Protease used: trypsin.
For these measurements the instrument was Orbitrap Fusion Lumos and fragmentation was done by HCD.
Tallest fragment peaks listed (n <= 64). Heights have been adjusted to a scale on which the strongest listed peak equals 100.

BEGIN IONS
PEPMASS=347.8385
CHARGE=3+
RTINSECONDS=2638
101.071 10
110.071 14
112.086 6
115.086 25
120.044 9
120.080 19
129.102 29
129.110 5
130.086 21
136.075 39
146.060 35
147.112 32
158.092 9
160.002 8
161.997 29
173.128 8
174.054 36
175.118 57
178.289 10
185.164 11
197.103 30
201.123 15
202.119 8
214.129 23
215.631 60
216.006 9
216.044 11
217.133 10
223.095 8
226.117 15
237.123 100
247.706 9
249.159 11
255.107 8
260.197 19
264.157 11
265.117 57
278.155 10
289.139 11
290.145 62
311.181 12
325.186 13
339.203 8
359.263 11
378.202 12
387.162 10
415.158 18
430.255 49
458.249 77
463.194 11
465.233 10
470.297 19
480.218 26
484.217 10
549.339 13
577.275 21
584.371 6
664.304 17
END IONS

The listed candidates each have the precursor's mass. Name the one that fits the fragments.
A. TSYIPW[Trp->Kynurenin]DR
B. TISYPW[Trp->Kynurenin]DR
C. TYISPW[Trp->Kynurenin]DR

Best fit: C
Count of matched b and y ions: 6 for A, 6 for B and 9 for C.

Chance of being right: 90%
Peaks accounted for:
| m/z | ion |
|---|---|
| 112.086 | Imm-R-NH3 |
| 136.075 | Imm-Y |
| 158.092 | y1-NH3 |
| 175.118 | y1 |
| 237.123 | a2 |
| 265.117 | b2 |
| 289.139 | y4++ |
| 290.145 | y2 |
| 378.202 | b3 |
| 463.194 | y3-NH3 |
| 465.233 | b4 |
| 480.218 | y3 |
| 577.275 | y4 |
| 664.304 | y5 |